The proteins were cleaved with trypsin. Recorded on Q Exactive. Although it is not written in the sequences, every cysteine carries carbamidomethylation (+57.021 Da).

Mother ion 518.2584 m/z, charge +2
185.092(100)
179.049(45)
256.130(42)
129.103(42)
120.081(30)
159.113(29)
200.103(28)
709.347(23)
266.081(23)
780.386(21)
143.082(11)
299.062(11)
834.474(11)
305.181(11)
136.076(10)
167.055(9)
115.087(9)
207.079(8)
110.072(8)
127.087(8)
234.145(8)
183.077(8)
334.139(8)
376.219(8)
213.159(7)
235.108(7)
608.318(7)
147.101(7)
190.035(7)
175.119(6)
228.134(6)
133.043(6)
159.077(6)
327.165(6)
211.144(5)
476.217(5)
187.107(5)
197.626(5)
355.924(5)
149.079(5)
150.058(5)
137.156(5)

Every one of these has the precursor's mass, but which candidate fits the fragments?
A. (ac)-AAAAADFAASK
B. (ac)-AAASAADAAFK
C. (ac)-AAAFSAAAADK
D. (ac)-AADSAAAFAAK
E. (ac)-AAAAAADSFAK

Choose A, (ac)-AAAAADFAASK. The b and y ions that match come to 8 for A, 3 for B, 3 for C, 1 for D and 5 for E.

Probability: 0.99
Peak annotations: 115.087 (internal AA-CO); 120.081 (F immonium); 129.103 (y1-H2O+); 143.082 (internal AA); 159.077 (internal AS); 185.092 (b2+); 228.134 (a3+); 234.145 (y2+); 256.130 (b3+); 305.181 (y3+); 327.165 (b4+); 334.139 (internal ADF); 376.219 (y4+); 709.347 (y7+); 780.386 (y8+)